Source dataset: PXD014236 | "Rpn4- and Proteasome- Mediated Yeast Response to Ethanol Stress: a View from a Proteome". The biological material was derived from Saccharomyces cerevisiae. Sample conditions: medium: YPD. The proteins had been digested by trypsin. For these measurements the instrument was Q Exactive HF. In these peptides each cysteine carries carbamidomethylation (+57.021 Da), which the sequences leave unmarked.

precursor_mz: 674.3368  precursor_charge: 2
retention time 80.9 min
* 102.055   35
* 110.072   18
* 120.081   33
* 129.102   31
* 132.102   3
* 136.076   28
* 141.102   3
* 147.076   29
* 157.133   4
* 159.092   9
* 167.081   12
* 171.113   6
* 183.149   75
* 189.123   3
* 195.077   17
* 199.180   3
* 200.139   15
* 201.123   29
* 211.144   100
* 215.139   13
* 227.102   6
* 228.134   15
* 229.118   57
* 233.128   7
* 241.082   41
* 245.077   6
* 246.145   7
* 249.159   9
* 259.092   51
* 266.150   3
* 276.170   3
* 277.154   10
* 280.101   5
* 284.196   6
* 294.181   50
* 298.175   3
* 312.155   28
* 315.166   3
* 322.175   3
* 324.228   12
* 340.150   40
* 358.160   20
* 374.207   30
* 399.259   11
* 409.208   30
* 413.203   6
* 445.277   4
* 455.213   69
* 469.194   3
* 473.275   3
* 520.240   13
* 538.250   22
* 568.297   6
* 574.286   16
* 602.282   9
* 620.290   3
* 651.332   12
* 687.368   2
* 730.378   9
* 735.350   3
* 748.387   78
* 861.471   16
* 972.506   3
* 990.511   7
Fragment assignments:
a1	102.055
F immonium	120.081
y1-H2O	129.102
b2-H2O	241.082
b2	259.092
y2-H2O	276.170
y2-NH3	277.154
y2	294.181
internal LPL	324.228
b3-H2O	340.150
b3	358.160
y3	409.208
internal PLED	455.213
b4-H2O	469.194
y4-H2O	520.240
y4	538.250
internal PLEDF	602.282
y5	651.332
y6-H2O	730.378
y6	748.387
y7	861.471
y8-H2O	972.506
y8	990.511
Interpretation: EEVELPLEDFK 0.99
Mods: none
Elemental formula: C61H94N12O22
Monoisotopic mass: 1346.6606 Da
Precursor mass error: -1.1 ppm
Intensity explained: 49%
Cleavages seen: 8 of 10
Peptide ends: one end was not made by the enzyme
Residues the ladder does not order: F10-K11